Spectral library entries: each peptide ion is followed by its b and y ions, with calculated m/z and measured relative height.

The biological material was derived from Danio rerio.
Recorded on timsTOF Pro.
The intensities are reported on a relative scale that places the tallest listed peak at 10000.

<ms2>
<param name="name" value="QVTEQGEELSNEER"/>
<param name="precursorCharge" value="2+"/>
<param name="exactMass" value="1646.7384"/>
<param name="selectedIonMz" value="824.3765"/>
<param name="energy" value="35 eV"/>
<mass>228.134 304.162 329.182 433.204 458.225 547.247 586.283 634.279 643.305 747.363 772.347 876.406 901.390 1005.448 1014.474 1062.470 1190.528 1319.571 1420.619</mass>
<height>4250 4583 3167 3750 5332 4751 3501 10000 750 3167 833 3416 750 750 1000 1000 1917 1583 750</height>
<ion>"b2" "y2" "b3" "y3" "b4" "y4" "b5" "y5" "b6" "y6" "b7" "y7" "b8" "y8" "b9" "y9" "y10" "y11" "y12"</ion>
</ms2>

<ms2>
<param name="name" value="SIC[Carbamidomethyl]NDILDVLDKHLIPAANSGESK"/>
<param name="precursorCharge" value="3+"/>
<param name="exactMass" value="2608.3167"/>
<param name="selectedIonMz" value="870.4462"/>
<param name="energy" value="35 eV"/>
<mass>201.123 234.145 361.154 420.209 430.709 475.197 507.241 590.224 612.323 621.284 676.370 692.321 693.850 703.308 733.884 762.380 763.358 790.426 818.922 839.960 860.411 875.464 897.473 931.419 954.015 973.495 1010.557 1030.487 1068.071 1086.579 1125.092 1188.597 1205.108 1223.638 1261.650</mass>
<height>3845 5259 5640 2949 6538 3076 2820 7563 7822 5259 4358 5898 1282 6797 5898 7178 3589 5640 9487 3333 10000 3206 4871 6411 3975 2949 7690 8716 6411 5898 3076 3206 5259 3589 5513</height>
<ion>"b2" "y2" "b3" "y4" "y9++" "b4" "y5" "b5" "y12++" "y6" "y13++" "y7" "b12++" "b6" "y14++" "b13++" "y8" "y15++" "b14++" "y16++" "y9" "b15++" "y17++" "b8" "y18++" "y10" "y19++" "b9" "y20++" "y11" "y21++" "b22++" "y22++" "y12" "y23++"</ion>
</ms2>

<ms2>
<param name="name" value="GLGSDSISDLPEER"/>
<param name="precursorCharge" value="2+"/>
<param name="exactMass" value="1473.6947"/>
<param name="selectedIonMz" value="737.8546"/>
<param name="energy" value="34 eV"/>
<mass>228.134 304.162 315.166 430.193 433.204 517.225 530.257 630.309 643.341 717.341 758.368 832.368 845.400 945.452 958.484 1042.505 1045.516 1160.543 1247.575 1304.596</mass>
<height>2418 1953 1675 2000 1024 2140 10000 2140 3489 465 3115 558 4187 2279 512 1024 1488 2140 2279 1675</height>
<ion>"b3" "y2" "b4" "b5" "y3" "b6" "y4" "b7" "y5" "b8" "y6" "b9" "y7" "b10" "y8" "b11" "y9" "y10" "y11" "y12"</ion>
</ms2>